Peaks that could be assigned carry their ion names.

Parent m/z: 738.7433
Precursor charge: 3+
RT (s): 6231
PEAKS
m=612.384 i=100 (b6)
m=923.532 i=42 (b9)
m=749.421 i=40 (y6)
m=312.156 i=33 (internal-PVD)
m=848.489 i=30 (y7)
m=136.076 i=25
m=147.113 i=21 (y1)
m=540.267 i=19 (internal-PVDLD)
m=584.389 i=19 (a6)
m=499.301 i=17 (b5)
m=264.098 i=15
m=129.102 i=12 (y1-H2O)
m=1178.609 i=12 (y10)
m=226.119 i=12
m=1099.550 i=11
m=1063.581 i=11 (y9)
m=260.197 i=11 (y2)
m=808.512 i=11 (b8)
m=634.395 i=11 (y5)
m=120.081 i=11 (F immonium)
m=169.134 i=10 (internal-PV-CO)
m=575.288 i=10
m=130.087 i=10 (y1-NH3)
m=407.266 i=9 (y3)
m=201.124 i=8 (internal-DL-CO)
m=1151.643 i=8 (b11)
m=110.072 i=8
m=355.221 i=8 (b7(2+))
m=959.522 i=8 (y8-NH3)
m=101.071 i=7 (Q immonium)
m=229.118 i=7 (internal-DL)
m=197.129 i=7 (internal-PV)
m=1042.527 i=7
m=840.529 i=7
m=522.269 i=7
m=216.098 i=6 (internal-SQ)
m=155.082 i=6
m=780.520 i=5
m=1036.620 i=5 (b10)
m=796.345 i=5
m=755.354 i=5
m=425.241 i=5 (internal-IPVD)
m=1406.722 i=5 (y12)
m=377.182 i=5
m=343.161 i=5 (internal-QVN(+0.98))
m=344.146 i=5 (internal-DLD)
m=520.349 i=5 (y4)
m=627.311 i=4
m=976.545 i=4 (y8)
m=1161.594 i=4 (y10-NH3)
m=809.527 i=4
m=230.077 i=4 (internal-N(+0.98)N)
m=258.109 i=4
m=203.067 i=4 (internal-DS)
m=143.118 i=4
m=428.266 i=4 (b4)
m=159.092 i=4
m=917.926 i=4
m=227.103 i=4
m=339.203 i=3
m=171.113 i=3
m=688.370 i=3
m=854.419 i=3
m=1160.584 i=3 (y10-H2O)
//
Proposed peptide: SRAIAIPVDLDSQVN(+0.98)NLFLK
Estimated probability: 90%
Other possibilities: SRAIAIPVDLDSQVNN(+0.98)LFLK (5%)
These differ only in where the modification sits.
Modified residues: deamidation on N15
Error: +1.1 ppm
Explained intensity: 76%
Bond coverage: 16 of 19
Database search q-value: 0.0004
Protein: Inositol 1,4,5-trisphosphate-gated calcium channel ITPR1 (Itpr1, P11881)
Residues: 1545-1564
Organism: Mus musculus
Precursor neutral mass: 2213.208 Da

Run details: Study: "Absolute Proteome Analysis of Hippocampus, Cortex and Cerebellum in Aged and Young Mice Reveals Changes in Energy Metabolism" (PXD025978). Species: Mus musculus. The sample: strain: C57BL/10J; extract: SDS lysate, MED FASP LysC and trypsin digest. Protease: trypsin. The spectra come from Q Exactive HF, and fragmentation was by HCD.